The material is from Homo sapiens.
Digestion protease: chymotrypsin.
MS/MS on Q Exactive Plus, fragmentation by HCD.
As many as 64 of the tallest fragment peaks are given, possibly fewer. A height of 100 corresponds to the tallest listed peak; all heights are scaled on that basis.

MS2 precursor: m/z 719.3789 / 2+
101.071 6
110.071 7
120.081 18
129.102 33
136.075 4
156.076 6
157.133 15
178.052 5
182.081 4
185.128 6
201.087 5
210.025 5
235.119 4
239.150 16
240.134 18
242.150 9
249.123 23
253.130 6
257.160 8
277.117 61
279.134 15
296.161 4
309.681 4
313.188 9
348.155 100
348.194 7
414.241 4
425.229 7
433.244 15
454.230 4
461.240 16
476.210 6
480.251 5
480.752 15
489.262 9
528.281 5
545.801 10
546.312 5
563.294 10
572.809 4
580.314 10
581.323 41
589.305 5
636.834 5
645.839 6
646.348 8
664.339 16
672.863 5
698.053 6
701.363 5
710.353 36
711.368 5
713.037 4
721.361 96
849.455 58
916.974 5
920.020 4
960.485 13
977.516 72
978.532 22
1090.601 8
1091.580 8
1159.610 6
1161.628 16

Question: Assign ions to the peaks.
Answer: 182.08 y1 +Y, 279.13 y2 +P, 563.29 y5 +GAR, 664.34 y6 +T, 721.36 y7 +G, 849.46 y8 +K, 425.23 y8++, 977.52 y9 +Q, 489.26 y9++, 1090.60 y10 +I, 545.80 y10++, 1161.63 y11 +A, 581.32 y11++, 645.84 y12++ +E, 277.12 b2 +FE, 348.16 b3 +A, 461.24 b4 +I, 589.31 b5 +Q, 1159.61 b11, 580.31 b11++, 960.49 y9-NH3, 480.25 y9-H2O++, 480.75 y9-NH3++, 572.81 y11-NH3++, 636.83 y12-H2O++, 249.12 a2, 433.24 a4, 157.13 internal AI-CO, 185.13 internal AI, 201.09 internal EA, 242.15 internal IQ, 257.16 internal QK, 313.19 internal AIQ, 101.07 imm. Q, 120.08 imm. F, 136.08 imm. Y

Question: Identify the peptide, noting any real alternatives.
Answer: FEAIQKGTGARPY
How sure: very high, 99%

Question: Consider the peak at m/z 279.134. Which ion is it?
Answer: m/z 279.134 corresponds to y2, i.e. the last 2 residues (PY), charge 1+.

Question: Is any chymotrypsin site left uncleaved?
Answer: Yes, 1; the enzyme did not cut after F1.

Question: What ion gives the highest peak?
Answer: The ion b3 gives the peak at m/z 348.155; it corresponds to the first 3 residues (FEA), charge 1+.